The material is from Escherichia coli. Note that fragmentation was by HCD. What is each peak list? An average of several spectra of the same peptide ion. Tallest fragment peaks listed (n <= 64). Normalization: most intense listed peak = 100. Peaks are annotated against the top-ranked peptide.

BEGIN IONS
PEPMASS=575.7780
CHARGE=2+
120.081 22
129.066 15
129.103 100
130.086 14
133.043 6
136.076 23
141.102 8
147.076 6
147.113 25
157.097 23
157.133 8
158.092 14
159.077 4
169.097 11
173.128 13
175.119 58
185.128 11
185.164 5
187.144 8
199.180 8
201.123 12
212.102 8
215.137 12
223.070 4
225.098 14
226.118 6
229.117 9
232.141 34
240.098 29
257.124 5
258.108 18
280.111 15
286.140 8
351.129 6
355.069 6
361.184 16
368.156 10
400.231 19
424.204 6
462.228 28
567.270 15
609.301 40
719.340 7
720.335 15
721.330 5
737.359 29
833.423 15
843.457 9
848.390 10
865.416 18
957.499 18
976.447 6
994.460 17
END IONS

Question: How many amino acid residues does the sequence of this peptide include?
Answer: The peptide has 10 residues.

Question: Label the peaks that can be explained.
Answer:
175.119	y1
232.141	y2
361.184	y3
462.228	y4
609.301	y5
737.359	y6
865.416	y7
994.460	y8
157.097	b2
286.140	b3
158.092	y1-NH3
720.335	y6-NH3
848.390	y7-NH3
424.204	y7-H2O++
129.103	a2
567.270	parent-NH3++
201.123	VE-CO internal
229.117	VE internal
240.098	EQ-H2O internal
257.124	QQ internal
258.108	EQ internal
120.081	imm. F
721.330	y6-NH3 isotope

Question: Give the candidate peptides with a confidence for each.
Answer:
- GVEQQFTEGR [high, 99%]